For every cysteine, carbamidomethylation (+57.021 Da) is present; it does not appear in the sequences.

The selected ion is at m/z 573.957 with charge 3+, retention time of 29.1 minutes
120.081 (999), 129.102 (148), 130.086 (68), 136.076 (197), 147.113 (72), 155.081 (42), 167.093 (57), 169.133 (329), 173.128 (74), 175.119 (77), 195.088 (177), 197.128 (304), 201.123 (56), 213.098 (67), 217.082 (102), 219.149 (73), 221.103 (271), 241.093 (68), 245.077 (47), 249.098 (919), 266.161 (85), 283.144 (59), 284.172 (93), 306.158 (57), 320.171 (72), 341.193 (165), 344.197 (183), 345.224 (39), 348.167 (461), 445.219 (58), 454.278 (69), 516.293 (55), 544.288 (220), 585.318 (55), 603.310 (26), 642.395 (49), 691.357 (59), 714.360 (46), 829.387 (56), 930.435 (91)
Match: [Gln->pyro-Glu]-QHVPVFVTDEMIGHK
Confidence: very high
Mods: cyclisation to pyroglutamate on the N-terminus
Theoretical neutral mass: 1718.8450 Da
Share of listed intensity explained: 88%
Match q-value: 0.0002
Taxon: Vibrio anguillarum
Measured neutral mass: 1718.849 Da
Annotation:
mz,ion
120.081,immonium F
129.102,y(1)-H2O
130.086,y(1)-NH3
147.113,y(1)
167.093,int GH-CO
169.133,int VP-CO
173.128,int VT-CO
195.088,int GH
197.128,int VP
201.123,int VT
217.082,int TD
221.103,a(2)
245.077,int DE
249.098,b(2)
266.161,y(2)-H2O
284.172,y(2)
320.171,a(3)
341.193,y(3)
344.197,int PVF
348.167,b(3)
445.219,b(4)
454.278,y(4)
516.293,a(5)
544.288,b(5)
585.318,y(5)
691.357,b(6)
714.360,y(6)
829.387,y(7)
930.435,y(8)

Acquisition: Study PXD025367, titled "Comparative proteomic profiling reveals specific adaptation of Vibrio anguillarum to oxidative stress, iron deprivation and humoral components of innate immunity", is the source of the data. Sample organism: Vibrio anguillarum. Digestion enzyme: trypsin. Acquisition: HCD on Q Exactive.